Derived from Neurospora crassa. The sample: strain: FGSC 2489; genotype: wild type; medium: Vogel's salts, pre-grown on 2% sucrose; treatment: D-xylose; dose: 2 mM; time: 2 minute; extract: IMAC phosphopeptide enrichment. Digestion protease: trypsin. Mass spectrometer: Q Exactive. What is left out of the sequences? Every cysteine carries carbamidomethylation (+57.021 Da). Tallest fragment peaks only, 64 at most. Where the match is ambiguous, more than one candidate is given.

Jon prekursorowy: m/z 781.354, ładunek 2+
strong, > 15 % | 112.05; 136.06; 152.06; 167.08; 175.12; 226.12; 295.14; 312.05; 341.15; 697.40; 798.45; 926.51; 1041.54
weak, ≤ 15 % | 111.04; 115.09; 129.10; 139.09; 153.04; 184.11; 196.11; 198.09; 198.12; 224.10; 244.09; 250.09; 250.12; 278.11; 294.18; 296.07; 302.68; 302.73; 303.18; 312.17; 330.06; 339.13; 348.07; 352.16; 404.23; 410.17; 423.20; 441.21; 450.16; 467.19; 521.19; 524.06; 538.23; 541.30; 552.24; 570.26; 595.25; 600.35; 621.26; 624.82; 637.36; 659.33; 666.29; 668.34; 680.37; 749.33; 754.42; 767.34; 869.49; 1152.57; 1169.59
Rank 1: AGS(+79.97)PQDGATPPVTQR
P(correct): 99%
Also possible: n/a
Modifications: phosphorylation on S3
Formula: C61H101N20O26P
Cleavages seen: 11 of 14
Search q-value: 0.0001
From protein: SWI-SNF complex subunit (snf5, Q7RXT7)
Order not shown by the fragments: A1-S3, P11-V12
Labelled peaks:
175.12	y1
303.18	y2
404.23	y3
600.35	y5
697.40	y6
798.45	y7
869.49	y8
926.51	y9
1041.54	y10
1169.59	y11
296.07	b3
680.37	y6-NH3
1152.57	y11-NH3
624.82	y12-H2O++
668.34	y13-H3PO4++
198.09	b3-H3PO4
295.14	b4-H3PO4
423.20	b5-H3PO4
538.23	b6-H3PO4
595.25	b7-H3PO4
666.29	b8-H3PO4
767.34	b9-H3PO4
198.12	int. PQ-CO
226.12	int. PQ
244.09	int. QD
294.18	int. PPV
341.15	int. PQD
570.26	int. PQDGAT